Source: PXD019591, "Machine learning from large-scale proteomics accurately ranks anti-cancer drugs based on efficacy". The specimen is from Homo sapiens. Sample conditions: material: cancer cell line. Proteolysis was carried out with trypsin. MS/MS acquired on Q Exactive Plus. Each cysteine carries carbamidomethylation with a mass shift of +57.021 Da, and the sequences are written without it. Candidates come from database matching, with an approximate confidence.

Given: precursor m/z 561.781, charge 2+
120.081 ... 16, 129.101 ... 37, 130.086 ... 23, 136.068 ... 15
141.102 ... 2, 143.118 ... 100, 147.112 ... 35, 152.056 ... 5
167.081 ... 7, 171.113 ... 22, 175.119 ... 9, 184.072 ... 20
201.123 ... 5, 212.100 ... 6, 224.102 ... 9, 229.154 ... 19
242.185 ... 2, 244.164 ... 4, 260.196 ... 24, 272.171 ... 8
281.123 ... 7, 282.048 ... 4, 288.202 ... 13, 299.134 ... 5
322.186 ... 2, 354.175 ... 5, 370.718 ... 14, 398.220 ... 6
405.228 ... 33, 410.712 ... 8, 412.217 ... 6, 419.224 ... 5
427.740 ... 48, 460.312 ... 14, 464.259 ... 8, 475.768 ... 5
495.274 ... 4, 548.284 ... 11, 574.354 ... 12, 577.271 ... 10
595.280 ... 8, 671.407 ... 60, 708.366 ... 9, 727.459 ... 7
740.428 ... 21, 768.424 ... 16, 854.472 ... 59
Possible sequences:
- GLNS[Phospho]PNSILK - firm
Modifications: phosphorylation on S4
Chemical formula: C45H80N13O18P
Monoisotopic mass: 1121.5482 Da
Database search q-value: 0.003
From protein: Dual specificity protein kinase TTK (TTK, P33981)
Taxon: Homo sapiens
Neutral mass: 1121.547 Da
Termini: one end was not made by the enzyme
Fragment assignments:
a(2) 143.118
y(6) 671.407
y(8)-98 854.472
y(8)-98(2+) 427.740
y(1)-18 129.101
y(1) 147.112
y(2) 260.196
y(1)-17 130.086
b(2) 171.113
y(7)-98 740.428
y(7)-98(2+) 370.718
y(4) 460.312
y(5) 574.354
internal PNS-18 281.123
internal PNSI 412.217
internal PN 212.100
b(4)-98 354.175
internal PNS 299.134
internal SI 201.123
internal NS[Phospho] 282.048
y(2)-18 242.185